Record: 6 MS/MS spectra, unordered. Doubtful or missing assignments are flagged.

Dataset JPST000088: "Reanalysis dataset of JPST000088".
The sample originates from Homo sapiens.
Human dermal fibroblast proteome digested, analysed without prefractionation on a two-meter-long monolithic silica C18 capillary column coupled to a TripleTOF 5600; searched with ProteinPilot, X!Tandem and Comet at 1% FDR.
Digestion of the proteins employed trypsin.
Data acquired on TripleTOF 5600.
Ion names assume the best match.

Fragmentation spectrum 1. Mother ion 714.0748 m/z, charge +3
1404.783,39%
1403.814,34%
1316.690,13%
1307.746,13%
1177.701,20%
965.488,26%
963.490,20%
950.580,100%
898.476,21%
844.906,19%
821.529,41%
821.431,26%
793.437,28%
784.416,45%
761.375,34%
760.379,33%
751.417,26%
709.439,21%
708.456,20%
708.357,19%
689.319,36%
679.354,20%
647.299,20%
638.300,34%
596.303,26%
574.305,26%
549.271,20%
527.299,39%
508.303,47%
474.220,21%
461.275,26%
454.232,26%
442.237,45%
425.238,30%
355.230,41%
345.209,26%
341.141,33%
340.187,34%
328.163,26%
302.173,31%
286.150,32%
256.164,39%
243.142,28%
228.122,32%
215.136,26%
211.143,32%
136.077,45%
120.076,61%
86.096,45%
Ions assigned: 508.303 = y4+; 821.529 = y7+; 1177.701 = y10+; 256.164 = b3+; 355.230 = b4+; 86.096 = Imm-L/I
Match: GVVVWPVPENIEITVTLFK
Confidence: 90%
Other possibilities: none found
Calculated mass: 2139.1980 Da | Neutral mass: 2139.203 Da

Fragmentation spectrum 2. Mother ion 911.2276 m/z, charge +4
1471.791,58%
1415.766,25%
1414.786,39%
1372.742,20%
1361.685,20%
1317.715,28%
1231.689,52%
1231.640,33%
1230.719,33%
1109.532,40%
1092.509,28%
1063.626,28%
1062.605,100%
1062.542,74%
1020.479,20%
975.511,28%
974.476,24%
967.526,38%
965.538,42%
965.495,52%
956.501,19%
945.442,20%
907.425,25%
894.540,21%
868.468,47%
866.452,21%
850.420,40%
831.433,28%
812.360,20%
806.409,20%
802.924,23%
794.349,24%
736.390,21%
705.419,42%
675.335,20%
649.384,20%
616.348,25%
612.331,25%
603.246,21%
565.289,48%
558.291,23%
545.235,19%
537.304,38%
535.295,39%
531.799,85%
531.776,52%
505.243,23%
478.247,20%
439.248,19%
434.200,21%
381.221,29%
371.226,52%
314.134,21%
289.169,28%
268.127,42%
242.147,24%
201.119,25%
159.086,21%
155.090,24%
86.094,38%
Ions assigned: 535.295 = y5+; 868.468 = y8+; 965.538 = y9+; 531.799 = y10++; 1317.715 = y13+; 1471.791 = y15+; 736.390 = y15++; 505.243 = b4+; 1109.532 = b10+; 603.246 = b5-NH3+; 1020.479 = b9-H2O+; 1092.509 = b10-NH3+; 86.094 = Imm-L/I
Match: NLNYDTFGLAVPSTLPAGPEIGPSPAPPYGLFVGGR
Confidence: 60%
Other possibilities: none found
Neutral mass: 3640.881 Da

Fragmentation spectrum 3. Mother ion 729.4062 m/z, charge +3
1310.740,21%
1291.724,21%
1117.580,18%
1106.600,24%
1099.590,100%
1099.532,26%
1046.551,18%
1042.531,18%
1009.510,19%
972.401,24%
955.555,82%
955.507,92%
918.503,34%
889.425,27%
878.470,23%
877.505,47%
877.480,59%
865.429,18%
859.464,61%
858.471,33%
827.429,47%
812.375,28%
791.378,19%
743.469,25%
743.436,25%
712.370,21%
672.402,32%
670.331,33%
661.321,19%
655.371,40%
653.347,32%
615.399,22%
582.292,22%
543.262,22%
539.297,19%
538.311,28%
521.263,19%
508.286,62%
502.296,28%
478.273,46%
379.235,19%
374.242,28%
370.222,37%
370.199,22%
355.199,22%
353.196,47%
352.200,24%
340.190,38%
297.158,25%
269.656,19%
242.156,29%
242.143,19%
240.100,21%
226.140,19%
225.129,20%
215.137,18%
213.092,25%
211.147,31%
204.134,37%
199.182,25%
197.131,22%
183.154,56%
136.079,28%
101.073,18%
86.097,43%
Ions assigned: 204.134 = y2+; 374.242 = y4+; 502.296 = y6+; 672.402 = y8+; 743.436 = y9+; 858.471 = y10+; 955.507 = y11+; 478.273 = y11++; 1099.590 = y13+; 655.371 = y15++; 877.480 = b8+; 1291.724 = y15-H2O+; 352.200 = b3-H2O+; 521.263 = b5-NH3+; 859.464 = b8-H2O+; 101.073 = a1+; 297.158 = internal QPA; 340.190 = internal PLE; 355.199 = internal PLGS; 379.235 = internal PAPL; 86.097 = Imm-L/I
Match: QLQPAPLEPLGSPDAGLGAAVGK
Confidence: 90%
Other possibilities: none found
Calculated mass: 2185.1743 Da | Neutral mass: 2185.197 Da

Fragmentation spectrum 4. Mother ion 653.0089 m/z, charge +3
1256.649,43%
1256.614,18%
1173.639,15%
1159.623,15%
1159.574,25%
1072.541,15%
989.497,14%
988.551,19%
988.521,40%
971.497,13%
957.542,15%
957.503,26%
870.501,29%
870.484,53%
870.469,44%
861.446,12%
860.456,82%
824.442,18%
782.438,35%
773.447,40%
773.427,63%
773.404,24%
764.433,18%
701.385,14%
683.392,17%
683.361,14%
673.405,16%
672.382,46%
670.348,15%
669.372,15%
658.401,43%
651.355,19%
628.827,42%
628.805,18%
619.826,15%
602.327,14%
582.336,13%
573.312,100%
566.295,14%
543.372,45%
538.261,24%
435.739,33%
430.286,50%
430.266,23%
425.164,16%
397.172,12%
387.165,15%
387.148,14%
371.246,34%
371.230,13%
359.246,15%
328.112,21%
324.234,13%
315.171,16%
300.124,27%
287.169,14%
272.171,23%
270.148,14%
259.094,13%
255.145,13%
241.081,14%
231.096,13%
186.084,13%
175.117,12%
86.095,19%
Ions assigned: 175.117 = y1+; 359.246 = y3+; 543.372 = y5+; 773.404 = y7+; 870.469 = y8+; 435.739 = y8++; 957.503 = y9+; 1072.541 = y10+; 1159.574 = y11+; 1256.614 = y12+; 628.805 = y12++; 315.171 = b4+; 701.385 = b8+; 683.361 = b8-H2O+; 328.112 = internal PDD; 86.095 = Imm-L/I
Match: GTGVVTSVPSDSPDDIAALR
Confidence: 99%
Other possibilities: none found
Calculated mass: 1955.9800 Da | Neutral mass: 1956.005 Da

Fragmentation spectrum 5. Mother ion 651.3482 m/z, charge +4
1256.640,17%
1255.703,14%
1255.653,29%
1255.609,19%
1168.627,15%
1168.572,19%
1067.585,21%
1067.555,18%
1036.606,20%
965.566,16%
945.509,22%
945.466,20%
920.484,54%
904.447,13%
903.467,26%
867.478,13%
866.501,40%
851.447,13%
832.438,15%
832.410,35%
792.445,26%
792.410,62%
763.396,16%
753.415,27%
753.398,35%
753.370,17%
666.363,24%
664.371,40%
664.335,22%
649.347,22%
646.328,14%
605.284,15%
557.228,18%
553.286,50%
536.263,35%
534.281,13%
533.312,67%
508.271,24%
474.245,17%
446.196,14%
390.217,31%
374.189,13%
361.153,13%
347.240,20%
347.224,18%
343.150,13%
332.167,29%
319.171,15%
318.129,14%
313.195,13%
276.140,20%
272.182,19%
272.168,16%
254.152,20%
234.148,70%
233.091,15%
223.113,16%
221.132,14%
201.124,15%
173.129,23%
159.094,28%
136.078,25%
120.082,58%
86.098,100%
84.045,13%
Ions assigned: 234.148 = y2+; 347.224 = y3+; 533.312 = y4+; 792.410 = y6+; 920.484 = y7+; 1067.555 = y8+; 534.281 = y8++; 1168.572 = y9+; 1255.609 = y10+; 536.263 = b4+; 649.347 = b5+; 763.396 = b7+; 646.328 = y5-H2O+; 903.467 = y7-NH3+; 233.091 = b2-H2O+; 332.167 = b3-H2O+; 832.410 = b8-H2O+; 945.466 = b9-H2O+; 223.113 = a2+; 173.129 = internal SI-CO; 201.124 = internal SI; 318.129 = internal MW; 84.045 = Imm-Q-NH3; 86.098 = Imm-L/I; 120.082 = Imm-F; 136.078 = Imm-Y; 159.094 = Imm-W
Match: YSVWIGGSILASLSTFQQMWISK
Confidence: 90%
Other possibilities: none found
Calculated mass: 2601.3301 Da | Neutral mass: 2601.364 Da

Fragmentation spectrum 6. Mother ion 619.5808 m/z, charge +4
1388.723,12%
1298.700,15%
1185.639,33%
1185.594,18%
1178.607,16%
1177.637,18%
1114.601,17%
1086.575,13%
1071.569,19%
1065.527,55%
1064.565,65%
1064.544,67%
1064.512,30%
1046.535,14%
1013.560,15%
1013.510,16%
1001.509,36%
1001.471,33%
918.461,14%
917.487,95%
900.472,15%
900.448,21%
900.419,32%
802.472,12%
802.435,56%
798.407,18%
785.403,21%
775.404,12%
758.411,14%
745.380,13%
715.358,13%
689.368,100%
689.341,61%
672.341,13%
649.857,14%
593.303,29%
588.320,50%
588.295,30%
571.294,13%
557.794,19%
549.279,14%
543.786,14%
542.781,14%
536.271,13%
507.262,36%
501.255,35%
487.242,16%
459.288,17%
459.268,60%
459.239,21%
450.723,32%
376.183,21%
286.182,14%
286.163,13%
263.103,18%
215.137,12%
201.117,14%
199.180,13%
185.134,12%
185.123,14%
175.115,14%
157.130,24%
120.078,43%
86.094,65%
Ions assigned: 459.268 = y4+; 588.320 = y5+; 689.368 = y6+; 802.435 = y7+; 917.487 = y8+; 459.239 = y8++; 1064.544 = y9+; 1177.637 = y10+; 185.134 = b2+; 286.182 = b3+; 1071.569 = b11+; 1185.594 = b12+; 593.303 = b12++; 1298.700 = b13+; 649.857 = b13++; 571.294 = y5-NH3+; 672.341 = y6-NH3+; 785.403 = y7-NH3+; 900.448 = y8-NH3+; 450.723 = y8-NH3++; 1046.535 = y9-H2O+; 1086.575 = y20-H2O++; 86.094 = Imm-L/I
Match: AITPPHPASQANIIFDITEGNLR
Confidence: 90%
Other possibilities: none found
Calculated mass: 2474.2918 Da | Neutral mass: 2474.294 Da